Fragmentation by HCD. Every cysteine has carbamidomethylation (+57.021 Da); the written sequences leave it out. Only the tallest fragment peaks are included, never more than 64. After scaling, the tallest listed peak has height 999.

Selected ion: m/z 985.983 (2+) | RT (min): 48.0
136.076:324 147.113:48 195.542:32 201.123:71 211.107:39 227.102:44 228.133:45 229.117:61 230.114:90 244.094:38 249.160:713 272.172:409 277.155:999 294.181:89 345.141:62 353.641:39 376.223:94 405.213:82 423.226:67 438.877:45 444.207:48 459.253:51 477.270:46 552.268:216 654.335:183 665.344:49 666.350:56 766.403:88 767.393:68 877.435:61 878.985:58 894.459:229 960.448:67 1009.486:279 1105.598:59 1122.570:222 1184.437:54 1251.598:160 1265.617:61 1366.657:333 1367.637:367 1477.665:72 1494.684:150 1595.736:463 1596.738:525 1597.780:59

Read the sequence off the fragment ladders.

The precursor ion (m/z 985.983, charge 2+) has a neutral mass of 1969.951 Da.

y series, C-terminal residue first, counted from water plus a proton (19.018):
y1 147.113: +128.095 = K
y2 294.181: +147.068 = F
y3 423.226: +129.045 = E
y4 552.268: +129.042 = E
y5 665.344: +113.076 = L/I
y6 766.403: +101.059 = T
y7 894.459: +128.056 = Q
y8 1009.486: +115.027 = D
y9 1122.570: +113.084 = L/I
y10 1251.598: +129.028 = E
y12 1494.684: +243.086 = perhaps D + Q, or E + N, or G + W (order unknown)
y13 1595.736: +101.052 = T
How far from the last y ion to MH+? 375.22 = a stretch that the mass alone does not identify

Starting from a proton (1.007), the b series reads from the N-terminus:
b2 277.155: +276.148 = perhaps L/I + Y (order unknown)
b3 376.223: +99.068 = V
b4 477.270: +101.047 = T

These singly charged ions give only part of the sequence: <276.148>VT<243.086>ELDQTLEEFK. L stands for leucine or isoleucine, which have the same mass.

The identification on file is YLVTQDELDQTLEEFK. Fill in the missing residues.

The gap of 276.148 is YL, calculated 276.147.
The gap of 243.086 is QD, calculated 243.086.
Its calculated mass is 1969.952 Da, and the precursor gives 1969.951.

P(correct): 0.99
Peak annotations: 277.16 [b2] | 249.16 [a2] | 1596.74 [y13 13C] | 1595.74 [y13] | 1366.66 [y11] | 136.08 [Imm-Y] | 1009.49 [y8] | 894.46 [y7] | 1122.57 [y9] | 552.27 [y4] | 1251.60 [y10] | 1494.68 [y12] | 376.22 [b3] | 230.11 [internal TQ] | 294.18 [y2] | 766.40 [y6] | 405.21 [y3-H2O] | 1477.67 [y12-NH3] | 201.12 [internal VT] | 423.23 [y3] | 345.14 [internal TQD] | 229.12 [internal LD] | 877.44 [y7-NH3] | 665.34 [y5] | 147.11 [y1] | 444.21 [internal VTQD] | 477.27 [b4] | 244.09 [internal QD]